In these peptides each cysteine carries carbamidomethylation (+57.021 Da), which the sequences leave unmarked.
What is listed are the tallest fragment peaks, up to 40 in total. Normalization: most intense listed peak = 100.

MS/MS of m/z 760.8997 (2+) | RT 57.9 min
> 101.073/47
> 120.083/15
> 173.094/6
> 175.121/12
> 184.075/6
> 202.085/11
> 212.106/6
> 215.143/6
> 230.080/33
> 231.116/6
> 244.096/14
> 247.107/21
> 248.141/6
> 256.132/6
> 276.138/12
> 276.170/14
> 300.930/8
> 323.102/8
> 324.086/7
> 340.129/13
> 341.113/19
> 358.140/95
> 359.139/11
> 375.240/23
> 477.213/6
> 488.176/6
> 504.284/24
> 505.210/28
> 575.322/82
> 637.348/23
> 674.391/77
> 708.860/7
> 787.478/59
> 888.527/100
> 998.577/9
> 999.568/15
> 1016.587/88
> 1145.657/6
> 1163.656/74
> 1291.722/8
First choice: NDQFQTLVAEVTR (0.99)
Elemental formula: C65H105N19O23
Theoretical neutral mass: 1519.7631 Da
Precursor error: +14.3 ppm
Explained intensity: 88%
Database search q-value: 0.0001
From protein: Elongation factor Ts (tsf, A0AAW9JZS4)
Residues: 86-98
Species: Carnobacterium maltaromaticum
Precursor neutral mass: 1519.785 Da
Assignments:
> 101.073/47 imm(Q)
> 120.083/15 imm(F)
> 173.094/6 none
> 175.121/12 y1+
> 184.075/6 none
> 202.085/11 a2+
> 212.106/6 none
> 215.143/6 int(TL)
> 230.080/33 b2+
> 231.116/6 none
> 244.096/14 int(DQ)
> 247.107/21 none
> 248.141/6 int(QF-CO)
> 256.132/6 none
> 276.138/12 int(QF)
> 276.170/14 y2+
> 300.930/8 none
> 323.102/8 none
> 324.086/7 none
> 340.129/13 b3-H2O+
> 341.113/19 b3-NH3+
> 358.140/95 b3+
> 359.139/11 none
> 375.240/23 y3+
> 477.213/6 a4+
> 488.176/6 none
> 504.284/24 y4+
> 505.210/28 b4+
> 575.322/82 y5+
> 637.348/23 none
> 674.391/77 y6+
> 708.860/7 none
> 787.478/59 y7+
> 888.527/100 y8+
> 998.577/9 y9-H2O+
> 999.568/15 y9-NH3+
> 1016.587/88 y9+
> 1145.657/6 none
> 1163.656/74 y10+
> 1291.722/8 y11+

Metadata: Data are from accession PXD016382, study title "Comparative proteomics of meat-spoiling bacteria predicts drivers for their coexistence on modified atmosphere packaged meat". The sample: material: bacterial cells; medium: meat simulation medium; time: exponential growth phase. The proteins had been digested by trypsin. Mass spectrometer Q Exactive HF-X, fragmentation HCD.